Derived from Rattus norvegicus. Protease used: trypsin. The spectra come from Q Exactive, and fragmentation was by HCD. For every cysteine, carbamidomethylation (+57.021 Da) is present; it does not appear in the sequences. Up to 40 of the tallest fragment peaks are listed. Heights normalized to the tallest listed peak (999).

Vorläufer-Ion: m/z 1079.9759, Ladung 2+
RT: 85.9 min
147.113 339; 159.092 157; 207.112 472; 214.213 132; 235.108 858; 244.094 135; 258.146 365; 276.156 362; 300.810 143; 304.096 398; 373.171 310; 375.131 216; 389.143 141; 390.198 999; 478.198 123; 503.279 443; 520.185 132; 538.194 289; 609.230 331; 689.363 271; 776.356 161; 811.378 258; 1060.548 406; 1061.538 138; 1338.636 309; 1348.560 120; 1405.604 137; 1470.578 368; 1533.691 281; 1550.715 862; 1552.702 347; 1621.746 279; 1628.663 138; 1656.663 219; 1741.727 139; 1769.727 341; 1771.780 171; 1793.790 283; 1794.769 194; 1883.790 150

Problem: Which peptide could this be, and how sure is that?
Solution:
* YAMGDAPDYDRSQWLNEK	99%

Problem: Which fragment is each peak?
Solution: y1 = 147.113 | y2 = 276.156 | y3 = 390.198 | y4 = 503.279 | y5 = 689.363 | y8 = 1060.548 | y10 = 1338.636 | y12 = 1550.715 | y13 = 1621.746 | y13++ = 811.378 | y15 = 1793.790 | b2 = 235.108 | b5 = 538.194 | b6 = 609.230 | b13 = 1470.578 | b14 = 1656.663 | b15 = 1769.727 | b16 = 1883.790 | y2-H2O = 258.146 | y3-NH3 = 373.171 | y12-NH3 = 1533.691 | b5-H2O = 520.185 | a2 = 207.112 | a14 = 1628.663 | internal NE = 244.094 | internal MGD = 304.096 | internal AMGD = 375.131 | W immonium = 159.092

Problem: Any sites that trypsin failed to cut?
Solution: After R11; 1 in total.

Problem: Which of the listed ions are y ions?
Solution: y1, y2, y3, y4, y5, y8, y10, y12, y13 and y15.

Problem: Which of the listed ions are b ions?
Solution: b2, b5, b6, b13, b14, b15 and b16.

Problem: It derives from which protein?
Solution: Glutathione S-transferase Mu 1 (Gstm1, P04905), residues 33 to 50 (not unique: other genes encoding it, 1).